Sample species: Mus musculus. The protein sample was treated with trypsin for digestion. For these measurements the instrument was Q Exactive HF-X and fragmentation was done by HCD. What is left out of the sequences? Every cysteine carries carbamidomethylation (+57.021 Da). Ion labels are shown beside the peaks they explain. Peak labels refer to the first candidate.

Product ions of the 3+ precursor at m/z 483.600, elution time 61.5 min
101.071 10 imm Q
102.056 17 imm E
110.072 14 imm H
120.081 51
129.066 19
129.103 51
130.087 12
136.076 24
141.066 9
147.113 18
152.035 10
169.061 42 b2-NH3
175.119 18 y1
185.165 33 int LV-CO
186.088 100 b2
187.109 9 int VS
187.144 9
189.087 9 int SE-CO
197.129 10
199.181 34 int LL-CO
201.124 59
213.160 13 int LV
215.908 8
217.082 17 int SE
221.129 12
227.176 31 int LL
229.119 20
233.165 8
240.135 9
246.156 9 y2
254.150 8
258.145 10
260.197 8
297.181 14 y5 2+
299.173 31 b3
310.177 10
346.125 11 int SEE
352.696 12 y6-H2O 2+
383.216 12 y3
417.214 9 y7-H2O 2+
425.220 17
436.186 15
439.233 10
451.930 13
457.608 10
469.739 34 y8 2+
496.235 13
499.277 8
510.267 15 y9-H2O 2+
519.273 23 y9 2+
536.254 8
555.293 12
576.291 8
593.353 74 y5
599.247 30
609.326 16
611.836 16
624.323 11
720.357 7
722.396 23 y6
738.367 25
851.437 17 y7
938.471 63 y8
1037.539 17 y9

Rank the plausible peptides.
GQLLVSEEPLHAR (prob. 99%)

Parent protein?
Chondroitin sulfate proteoglycan 4 (Cspg4, Q8VHY0), residues 1763 to 1775.